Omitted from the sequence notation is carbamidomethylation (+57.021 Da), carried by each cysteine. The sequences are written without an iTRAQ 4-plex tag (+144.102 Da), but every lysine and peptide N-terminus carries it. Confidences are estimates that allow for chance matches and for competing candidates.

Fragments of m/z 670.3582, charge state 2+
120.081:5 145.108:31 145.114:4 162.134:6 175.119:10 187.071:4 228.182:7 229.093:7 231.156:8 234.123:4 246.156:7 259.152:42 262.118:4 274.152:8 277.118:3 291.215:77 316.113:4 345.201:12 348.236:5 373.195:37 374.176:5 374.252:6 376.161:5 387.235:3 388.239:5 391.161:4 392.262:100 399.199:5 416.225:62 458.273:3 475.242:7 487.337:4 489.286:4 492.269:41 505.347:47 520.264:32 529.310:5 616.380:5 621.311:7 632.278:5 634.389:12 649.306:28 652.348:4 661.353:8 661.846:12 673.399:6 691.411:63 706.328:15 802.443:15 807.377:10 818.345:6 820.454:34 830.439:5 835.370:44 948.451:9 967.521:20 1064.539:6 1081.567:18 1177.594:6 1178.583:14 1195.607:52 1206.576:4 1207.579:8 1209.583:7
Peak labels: 291.215 (y1), 392.262 (y2), 505.347 (y3), 634.389 (y4), 691.411 (y5), 820.454 (y6), 967.521 (y7), 1081.567 (y8), 259.152 (b1), 373.195 (b2), 520.264 (b3), 649.306 (b4), 706.328 (b5), 835.370 (b6), 948.451 (b7), 374.252 (y2-H2O), 487.337 (y3-H2O), 616.380 (y4-H2O), 673.399 (y5-H2O), 802.443 (y6-H2O), 1064.539 (y8-NH3), 632.278 (b4-NH3), 818.345 (b6-NH3), 231.156 (a1), 345.201 (a2), 492.269 (a3), 621.311 (a4), 807.377 (a6), 661.353 (precursor-H2O^2+), 661.846 (precursor-NH3^2+), 187.071 (EG internal), 234.123 (NF-CO internal), 262.118 (NF internal), 277.118 (FE internal), 316.113 (EGE internal), 391.161 (NFE internal), 120.081 (imm. F), 145.108 (whole tag)
First choice: NNFEGEITK
Match confidence: 0.99
Mods: only the fixed ones | Elemental formula: C53[13C]6H94N14[15N]2O19 | Precursor mass error: -0.3 ppm | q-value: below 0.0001 | Source protein: Protein disulfide-isomerase (P4hb, P09103)

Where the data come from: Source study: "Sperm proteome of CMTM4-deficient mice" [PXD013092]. Sample species: Mus musculus. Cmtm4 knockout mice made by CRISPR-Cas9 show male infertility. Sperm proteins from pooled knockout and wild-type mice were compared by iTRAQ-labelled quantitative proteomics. Experimental condition: material: sperm; itraq mix: Cmtm4 knockout and wild type. The sample was digested using trypsin. Instrument | Q Exactive.